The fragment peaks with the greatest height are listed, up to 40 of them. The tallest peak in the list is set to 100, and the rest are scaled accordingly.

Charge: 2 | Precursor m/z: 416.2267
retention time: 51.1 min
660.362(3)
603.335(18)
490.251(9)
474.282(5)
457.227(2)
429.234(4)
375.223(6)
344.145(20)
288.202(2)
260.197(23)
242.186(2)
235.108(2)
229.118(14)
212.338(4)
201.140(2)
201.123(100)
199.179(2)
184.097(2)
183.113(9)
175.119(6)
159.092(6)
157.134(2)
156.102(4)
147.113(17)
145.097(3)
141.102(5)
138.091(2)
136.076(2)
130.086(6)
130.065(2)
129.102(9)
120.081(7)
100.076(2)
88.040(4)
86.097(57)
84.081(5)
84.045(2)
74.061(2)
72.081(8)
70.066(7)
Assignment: DLLDDIK
Estimated probability: 0.90
Also possible: DLIDDIK (confidence 0.05)
Mass alone cannot separate the I and L versions.
Modified residues: none
Monoisotopic mass: 830.4385 Da
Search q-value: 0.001
Neutral mass: 830.439 Da
Stretches of unproven order: D1-L2
Fragment ions for the leading candidate:
  84.081 immonium K-NH3
  86.097 immonium L/I
  88.040 a1
  129.102 y1-H2O
  130.086 y1-NH3
  147.113 y1
  201.123 a2
  229.118 b2
  242.186 y2-H2O
  260.197 y2
  344.145 int. LDD
  375.223 y3
  429.234 a4
  457.227 b4
  490.251 y4
  603.335 y5

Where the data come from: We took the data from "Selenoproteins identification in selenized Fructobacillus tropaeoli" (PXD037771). The sample derives from Fructobacillus tropaeoli. Digestion of the proteins employed trypsin. Measured on Q Exactive HF (HCD).